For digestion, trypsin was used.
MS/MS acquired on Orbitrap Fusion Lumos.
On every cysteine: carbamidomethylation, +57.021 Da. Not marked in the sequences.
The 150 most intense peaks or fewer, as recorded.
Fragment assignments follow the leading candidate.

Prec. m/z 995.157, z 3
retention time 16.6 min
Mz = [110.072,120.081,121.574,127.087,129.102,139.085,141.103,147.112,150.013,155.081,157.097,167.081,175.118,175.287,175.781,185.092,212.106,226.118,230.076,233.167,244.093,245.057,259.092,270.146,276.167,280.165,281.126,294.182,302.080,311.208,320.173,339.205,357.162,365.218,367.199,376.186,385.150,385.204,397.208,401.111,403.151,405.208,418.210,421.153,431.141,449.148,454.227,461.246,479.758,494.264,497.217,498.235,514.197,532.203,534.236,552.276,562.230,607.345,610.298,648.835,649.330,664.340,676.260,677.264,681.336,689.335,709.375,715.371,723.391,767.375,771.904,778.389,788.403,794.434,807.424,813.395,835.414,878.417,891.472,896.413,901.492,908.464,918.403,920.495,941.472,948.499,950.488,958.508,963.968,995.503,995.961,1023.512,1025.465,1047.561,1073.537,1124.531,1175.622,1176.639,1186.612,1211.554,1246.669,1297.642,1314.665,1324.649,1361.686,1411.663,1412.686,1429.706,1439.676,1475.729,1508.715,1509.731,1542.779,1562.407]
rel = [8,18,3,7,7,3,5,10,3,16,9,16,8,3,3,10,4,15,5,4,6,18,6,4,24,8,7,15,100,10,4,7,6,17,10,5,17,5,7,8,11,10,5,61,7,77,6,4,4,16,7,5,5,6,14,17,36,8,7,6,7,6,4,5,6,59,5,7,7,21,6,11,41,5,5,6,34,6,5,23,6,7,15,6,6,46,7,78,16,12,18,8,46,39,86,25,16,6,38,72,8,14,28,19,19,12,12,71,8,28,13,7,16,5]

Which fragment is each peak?
y1 = 147.112 | y2 = 294.182 | y3 = 365.218 | y4 = 494.264 | y5 = 607.345 | y6 = 767.375 | y7 = 896.413 | y8 = 1025.465 | y9 = 1124.531 | y10 = 1211.554 | y11 = 1324.649 | y12 = 1411.663 | y13 = 1508.715 | b2 = 155.081 | b3 = 226.118 | b4 = 339.205 | b5 = 454.227 | b8 = 835.414 | b8++ = 418.210 | b9 = 948.499 | b10 = 1047.561 | b11 = 1175.622 | b12 = 1246.669 | b13 = 1361.686 | b13++ = 681.336 | b14 = 1475.729 | y1-H2O = 129.102 | y7-H2O = 878.417 | b15-NH3++ = 778.389 | a2 = 127.087 | a4 = 311.208 | a9 = 920.495 | PALD internal = 397.208 | DLMH internal = 497.217 | EECL internal = 532.203 | H immonium = 110.072 | F immonium = 120.081 | y13 M+1 = 1509.731

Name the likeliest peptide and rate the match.
GPALDLMHIVQADNPSISVEECLEAFK
Match confidence: high, 99%

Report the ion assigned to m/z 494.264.
The peak at m/z 494.264 belongs to y4, i.e. the last 4 residues (EAFK), charge 1+.